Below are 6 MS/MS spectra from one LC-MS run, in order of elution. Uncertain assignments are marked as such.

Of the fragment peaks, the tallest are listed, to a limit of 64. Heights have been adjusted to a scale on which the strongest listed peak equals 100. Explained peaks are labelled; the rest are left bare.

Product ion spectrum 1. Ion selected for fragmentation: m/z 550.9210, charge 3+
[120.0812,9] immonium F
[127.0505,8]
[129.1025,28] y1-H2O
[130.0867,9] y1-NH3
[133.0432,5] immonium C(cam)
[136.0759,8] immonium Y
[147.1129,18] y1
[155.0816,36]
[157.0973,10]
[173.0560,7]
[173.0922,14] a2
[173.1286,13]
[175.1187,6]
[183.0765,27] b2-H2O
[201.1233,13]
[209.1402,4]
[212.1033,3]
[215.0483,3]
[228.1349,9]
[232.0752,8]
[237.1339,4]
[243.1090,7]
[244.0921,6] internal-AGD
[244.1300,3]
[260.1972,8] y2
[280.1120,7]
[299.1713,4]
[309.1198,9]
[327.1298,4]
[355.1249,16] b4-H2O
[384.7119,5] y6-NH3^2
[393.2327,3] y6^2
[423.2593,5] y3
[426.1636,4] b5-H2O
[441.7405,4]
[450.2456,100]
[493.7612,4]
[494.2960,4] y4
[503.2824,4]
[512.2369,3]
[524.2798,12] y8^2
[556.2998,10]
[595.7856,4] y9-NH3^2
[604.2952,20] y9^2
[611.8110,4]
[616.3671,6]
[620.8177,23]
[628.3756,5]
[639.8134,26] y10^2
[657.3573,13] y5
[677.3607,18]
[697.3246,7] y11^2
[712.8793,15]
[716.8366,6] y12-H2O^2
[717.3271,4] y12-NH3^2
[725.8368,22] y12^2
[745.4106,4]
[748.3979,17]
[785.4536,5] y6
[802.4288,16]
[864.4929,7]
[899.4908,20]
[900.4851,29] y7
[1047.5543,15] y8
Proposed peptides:
1) EAGDAC(+57.02)FN(+0.98)KYAYLK	0.98
Modifications: carbamidomethylation on C6 and deamidation on N8; Calculated monoisotopic mass: 1649.7396 Da; Mass error: +1.0 ppm; Neutral mass: 1649.741 Da

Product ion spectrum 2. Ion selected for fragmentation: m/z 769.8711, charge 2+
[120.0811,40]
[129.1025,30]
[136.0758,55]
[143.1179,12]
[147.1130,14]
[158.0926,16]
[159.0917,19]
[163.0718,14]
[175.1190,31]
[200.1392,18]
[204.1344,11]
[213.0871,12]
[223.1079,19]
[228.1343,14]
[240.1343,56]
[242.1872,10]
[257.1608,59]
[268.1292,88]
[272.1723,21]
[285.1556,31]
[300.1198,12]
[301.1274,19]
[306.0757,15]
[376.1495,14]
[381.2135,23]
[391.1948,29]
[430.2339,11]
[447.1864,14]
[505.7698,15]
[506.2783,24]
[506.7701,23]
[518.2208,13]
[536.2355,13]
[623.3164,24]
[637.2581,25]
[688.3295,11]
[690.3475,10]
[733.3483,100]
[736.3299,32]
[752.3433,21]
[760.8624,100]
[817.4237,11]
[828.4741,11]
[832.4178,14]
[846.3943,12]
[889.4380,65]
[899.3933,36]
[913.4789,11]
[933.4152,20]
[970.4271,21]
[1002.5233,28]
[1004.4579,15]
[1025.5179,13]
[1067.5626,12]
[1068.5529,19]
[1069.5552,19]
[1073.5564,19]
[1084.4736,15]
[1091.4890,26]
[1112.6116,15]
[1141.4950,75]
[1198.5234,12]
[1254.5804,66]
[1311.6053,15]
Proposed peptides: none found
Neutral mass: 1537.728 Da

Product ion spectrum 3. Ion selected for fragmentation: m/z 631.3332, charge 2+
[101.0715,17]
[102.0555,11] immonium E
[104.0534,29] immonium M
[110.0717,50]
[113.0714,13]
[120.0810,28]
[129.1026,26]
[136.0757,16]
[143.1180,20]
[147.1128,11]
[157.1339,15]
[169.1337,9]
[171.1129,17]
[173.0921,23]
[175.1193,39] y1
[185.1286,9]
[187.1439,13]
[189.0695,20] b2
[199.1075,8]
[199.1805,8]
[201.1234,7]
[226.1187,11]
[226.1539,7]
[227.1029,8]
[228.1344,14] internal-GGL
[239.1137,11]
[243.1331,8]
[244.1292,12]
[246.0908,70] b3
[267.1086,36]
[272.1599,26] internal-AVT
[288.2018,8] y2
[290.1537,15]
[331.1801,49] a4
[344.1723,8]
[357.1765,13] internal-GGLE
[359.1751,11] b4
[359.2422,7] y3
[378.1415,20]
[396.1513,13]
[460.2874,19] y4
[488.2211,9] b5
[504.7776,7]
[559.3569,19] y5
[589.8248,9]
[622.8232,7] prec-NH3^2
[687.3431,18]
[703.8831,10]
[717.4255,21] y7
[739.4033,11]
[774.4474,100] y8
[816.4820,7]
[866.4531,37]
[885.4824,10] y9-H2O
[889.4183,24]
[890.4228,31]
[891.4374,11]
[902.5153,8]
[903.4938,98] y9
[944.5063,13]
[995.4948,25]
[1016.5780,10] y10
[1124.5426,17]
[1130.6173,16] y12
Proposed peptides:
1) MGGLEGSAVTAIR	0.99
Modifications: none; Calculated monoisotopic mass: 1260.6496 Da; Mass error: +1.8 ppm; Neutral mass: 1260.652 Da

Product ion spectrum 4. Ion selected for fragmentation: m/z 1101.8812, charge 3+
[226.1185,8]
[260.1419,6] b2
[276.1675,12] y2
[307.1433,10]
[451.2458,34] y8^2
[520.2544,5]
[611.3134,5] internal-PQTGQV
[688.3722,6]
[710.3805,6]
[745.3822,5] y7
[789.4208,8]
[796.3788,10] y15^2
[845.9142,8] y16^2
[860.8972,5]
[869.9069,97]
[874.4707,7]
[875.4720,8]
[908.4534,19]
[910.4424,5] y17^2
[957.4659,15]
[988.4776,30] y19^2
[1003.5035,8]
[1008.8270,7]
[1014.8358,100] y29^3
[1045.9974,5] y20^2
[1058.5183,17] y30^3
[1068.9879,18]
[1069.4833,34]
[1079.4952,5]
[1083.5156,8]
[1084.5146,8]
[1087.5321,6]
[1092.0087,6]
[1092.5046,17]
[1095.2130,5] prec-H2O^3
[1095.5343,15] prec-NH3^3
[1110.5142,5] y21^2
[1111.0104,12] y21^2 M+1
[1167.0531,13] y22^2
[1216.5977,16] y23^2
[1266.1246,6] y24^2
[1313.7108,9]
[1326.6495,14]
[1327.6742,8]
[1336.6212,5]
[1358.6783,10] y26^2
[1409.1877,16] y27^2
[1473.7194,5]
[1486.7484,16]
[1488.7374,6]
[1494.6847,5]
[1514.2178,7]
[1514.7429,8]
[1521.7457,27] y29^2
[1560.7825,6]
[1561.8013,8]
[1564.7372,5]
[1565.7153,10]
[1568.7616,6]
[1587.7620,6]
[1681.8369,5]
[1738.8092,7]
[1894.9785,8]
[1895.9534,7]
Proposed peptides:
1) KMPQTGQVVLEDGVEVGC(+57.02)GSTIDRPSVGETR at M+2	0.95
Modifications: carbamidomethylation on C18; Calculated monoisotopic mass: 3300.6078 Da; Neutral mass: 3302.622 Da (M+2 peak)

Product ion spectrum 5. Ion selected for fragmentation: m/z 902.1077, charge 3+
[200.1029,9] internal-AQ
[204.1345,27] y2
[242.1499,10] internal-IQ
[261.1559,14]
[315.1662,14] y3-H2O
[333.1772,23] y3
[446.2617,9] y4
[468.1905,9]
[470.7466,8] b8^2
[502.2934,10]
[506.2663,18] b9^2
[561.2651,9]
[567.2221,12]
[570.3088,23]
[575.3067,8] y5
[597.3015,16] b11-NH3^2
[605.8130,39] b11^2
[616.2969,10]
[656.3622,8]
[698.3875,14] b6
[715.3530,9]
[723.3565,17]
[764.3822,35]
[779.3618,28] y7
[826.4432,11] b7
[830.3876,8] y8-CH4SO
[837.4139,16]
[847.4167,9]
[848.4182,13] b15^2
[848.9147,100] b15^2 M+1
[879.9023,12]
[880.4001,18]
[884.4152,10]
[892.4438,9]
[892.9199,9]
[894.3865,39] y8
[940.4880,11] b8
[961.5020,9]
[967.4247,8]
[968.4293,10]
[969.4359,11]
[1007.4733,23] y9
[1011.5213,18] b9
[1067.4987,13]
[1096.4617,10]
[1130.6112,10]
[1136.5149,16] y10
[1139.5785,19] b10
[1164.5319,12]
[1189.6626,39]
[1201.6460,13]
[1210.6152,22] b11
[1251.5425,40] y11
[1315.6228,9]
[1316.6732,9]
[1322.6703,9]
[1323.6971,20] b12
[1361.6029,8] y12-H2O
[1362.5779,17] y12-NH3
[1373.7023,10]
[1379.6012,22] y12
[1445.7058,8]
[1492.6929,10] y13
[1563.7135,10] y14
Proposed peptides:
1) KAQEIQQNAQALQDELDGM(+15.99)EIEGK at M+2	0.99
Modifications: oxidation on M19; Calculated monoisotopic mass: 2701.2865 Da; Neutral mass: 2703.301 Da (M+2 peak)

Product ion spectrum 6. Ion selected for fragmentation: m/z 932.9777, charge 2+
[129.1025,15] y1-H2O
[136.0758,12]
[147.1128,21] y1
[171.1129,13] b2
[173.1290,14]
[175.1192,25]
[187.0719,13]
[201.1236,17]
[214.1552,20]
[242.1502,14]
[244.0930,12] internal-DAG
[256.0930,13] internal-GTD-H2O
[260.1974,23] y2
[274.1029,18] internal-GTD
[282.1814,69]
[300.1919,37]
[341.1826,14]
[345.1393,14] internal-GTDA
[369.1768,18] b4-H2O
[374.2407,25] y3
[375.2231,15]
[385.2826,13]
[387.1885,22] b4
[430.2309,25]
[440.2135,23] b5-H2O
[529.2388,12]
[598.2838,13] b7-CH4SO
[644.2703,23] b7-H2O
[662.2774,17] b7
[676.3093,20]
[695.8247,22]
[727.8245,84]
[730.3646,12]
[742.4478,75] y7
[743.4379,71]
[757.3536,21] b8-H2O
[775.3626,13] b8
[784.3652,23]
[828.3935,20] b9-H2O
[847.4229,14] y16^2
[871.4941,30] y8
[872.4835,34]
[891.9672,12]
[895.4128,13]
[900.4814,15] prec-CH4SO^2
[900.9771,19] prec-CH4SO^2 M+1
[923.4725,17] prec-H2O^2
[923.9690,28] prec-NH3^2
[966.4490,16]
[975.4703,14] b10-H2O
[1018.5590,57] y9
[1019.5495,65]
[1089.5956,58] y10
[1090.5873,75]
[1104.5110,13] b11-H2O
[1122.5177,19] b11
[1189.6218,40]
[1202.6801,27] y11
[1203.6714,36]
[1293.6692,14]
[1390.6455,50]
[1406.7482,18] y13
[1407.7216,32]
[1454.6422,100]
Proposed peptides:
1) LGTDAGM(+15.99)LAFEPATVNIK at M+1	0.85
Modifications: oxidation on M7; Calculated monoisotopic mass: 1862.9448 Da; Neutral mass: 1863.941 Da (M+1 peak)

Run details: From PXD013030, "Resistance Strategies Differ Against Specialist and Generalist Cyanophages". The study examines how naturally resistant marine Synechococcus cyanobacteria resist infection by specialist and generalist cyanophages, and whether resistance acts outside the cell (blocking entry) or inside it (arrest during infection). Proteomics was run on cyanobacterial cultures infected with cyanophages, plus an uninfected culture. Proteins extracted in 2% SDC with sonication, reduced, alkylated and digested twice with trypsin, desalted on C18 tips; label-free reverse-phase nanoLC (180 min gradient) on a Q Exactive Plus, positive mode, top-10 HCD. Sample details: organism: Synechococcus; treatment: cyanophage infection. Digested with trypsin. The fragmentation method was HCD.